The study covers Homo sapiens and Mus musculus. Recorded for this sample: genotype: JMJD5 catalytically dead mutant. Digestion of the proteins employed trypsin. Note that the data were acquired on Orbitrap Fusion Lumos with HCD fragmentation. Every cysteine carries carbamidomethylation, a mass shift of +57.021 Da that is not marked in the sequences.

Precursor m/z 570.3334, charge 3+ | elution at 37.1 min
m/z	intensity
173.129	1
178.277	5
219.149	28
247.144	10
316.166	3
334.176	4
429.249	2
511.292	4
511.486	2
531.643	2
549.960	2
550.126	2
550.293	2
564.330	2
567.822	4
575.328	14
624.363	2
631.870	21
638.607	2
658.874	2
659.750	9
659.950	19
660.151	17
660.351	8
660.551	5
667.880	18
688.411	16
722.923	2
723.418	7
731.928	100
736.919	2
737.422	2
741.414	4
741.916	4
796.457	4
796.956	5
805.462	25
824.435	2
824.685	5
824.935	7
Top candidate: VFSLIQQAVTRYRK (confidence 0.99)
Mods: none
Formula: C78H129N23O20
Error: -0.0 ppm
Backbone bonds with an ion: 6 of 13
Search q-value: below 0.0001
Precursor neutral mass: 1707.978 Da
Order taken from the database: Q6-V9, T10-K14
Fragment ions: 219.149 -> a2+; 247.144 -> b2+; 316.166 -> b3-H2O+; 334.176 -> b3+; 429.249 -> b4-H2O+; 564.330 -> precursor-H2O+++; 575.328 -> y9++; 631.870 -> y10++; 722.923 -> y12-H2O++; 723.418 -> y5+; 731.928 -> y12++; 796.457 -> y13-H2O++; 796.956 -> y13-NH3++; 805.462 -> y13++